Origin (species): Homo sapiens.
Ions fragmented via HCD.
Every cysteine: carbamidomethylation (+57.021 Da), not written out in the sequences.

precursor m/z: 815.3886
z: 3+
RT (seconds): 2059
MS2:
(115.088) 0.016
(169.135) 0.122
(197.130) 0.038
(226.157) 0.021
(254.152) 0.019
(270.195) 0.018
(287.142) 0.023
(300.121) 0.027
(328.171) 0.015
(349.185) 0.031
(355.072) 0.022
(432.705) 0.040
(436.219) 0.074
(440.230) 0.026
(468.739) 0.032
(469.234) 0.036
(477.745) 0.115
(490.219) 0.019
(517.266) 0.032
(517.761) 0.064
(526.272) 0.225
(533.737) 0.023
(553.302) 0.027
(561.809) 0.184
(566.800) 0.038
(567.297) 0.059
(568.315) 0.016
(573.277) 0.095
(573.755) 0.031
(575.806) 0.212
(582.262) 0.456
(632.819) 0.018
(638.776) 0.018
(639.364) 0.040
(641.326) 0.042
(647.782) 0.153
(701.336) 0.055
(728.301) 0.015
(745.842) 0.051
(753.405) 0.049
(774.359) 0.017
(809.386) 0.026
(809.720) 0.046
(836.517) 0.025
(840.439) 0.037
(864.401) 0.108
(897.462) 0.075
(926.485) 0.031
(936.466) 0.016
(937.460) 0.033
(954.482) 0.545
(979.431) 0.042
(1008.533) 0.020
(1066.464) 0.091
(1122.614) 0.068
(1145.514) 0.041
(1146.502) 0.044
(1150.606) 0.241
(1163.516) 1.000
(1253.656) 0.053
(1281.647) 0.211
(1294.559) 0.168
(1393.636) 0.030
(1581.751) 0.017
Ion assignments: 169.135 internal PV-28, 197.130 internal PV, 254.152 internal GPV, 270.195 b2, 287.142 y5^2+, 300.121 internal PSD, 328.171 internal PVM, 349.185 y3, 432.705 y7^2+, 436.219 y4, 440.230 b10-18^2+, 468.739 b11-18^2+, 469.234 b11-17^2+, 477.745 b11^2+, 490.219 y8^2+, 517.266 b12-18^2+, 517.761 b12-17^2+, 526.272 b12^2+, 533.737 y9^2+, 566.800 b13-18^2+, 567.297 b13-17^2+, 573.277 y5, 575.806 b13^2+, 582.262 y10^2+, 632.819 b14-17^2+, 638.776 y11-18^2+, 639.364 b7, 641.326 b14^2+, 647.782 y11^2+, 701.336 y6, 728.301 internal PSDYQH, 745.842 y13^2+, 753.405 b8, 774.359 y14^2+, 809.386 prec-18^3+, 809.720 prec-17^3+, 840.439 b9, 864.401 y7, 897.462 b10, 926.485 a11, 936.466 b11-18, 937.460 b11-17, 954.482 b11, 979.431 y8, 1066.464 y9, 1122.614 a13, 1145.514 y10-18, 1150.606 b13, 1163.516 y10, 1253.656 a14, 1281.647 b14, 1294.559 y11, 1393.636 y12
Best hit: RLGPSGANSGGPVMPSDYQHSSSR (99%)
Elemental formula: C100H158N34O36S | Error: +5.8 ppm | Bonds covered: 16 of 23 | Protein match: Cyclin-dependent kinase 19 (CDK19, Q9BWU1) | Residues: 441-464 | Precursor neutral mass: 2443.144 Da | Residues the ladder does not order: R1-L2, G3-A7, S22-R24